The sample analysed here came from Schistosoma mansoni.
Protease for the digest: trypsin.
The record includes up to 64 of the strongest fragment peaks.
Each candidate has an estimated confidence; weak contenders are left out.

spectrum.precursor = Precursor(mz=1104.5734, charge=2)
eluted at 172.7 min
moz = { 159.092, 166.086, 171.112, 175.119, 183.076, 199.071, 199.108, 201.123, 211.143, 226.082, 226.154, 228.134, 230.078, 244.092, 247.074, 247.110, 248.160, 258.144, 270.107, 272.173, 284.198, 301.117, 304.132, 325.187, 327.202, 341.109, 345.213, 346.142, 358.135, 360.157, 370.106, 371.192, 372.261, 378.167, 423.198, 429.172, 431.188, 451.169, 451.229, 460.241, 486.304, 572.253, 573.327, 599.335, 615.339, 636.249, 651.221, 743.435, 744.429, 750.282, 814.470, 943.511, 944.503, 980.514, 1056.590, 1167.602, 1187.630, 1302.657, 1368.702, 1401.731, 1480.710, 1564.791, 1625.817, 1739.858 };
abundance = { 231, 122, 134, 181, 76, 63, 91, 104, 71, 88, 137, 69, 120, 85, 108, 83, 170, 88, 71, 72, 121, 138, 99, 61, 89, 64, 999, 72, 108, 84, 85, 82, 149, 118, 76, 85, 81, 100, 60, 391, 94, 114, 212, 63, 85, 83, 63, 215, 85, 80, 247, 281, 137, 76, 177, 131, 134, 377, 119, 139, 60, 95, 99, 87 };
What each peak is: 372.261 y3 +PKK, 486.304 y4 +N, 615.339 y5 +E, 1167.602 y9, 171.112 b2 +GI, 284.198 b3 +I, 1480.710 b12, 159.092 Imm-W
Best hit: GIIWNEQSLFEYLENPKK (good)
Calculated mass: 2207.1263 Da
Matched intensity: 12%
Bond coverage: 7 of 17
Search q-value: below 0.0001
Precursor neutral mass: 2207.132 Da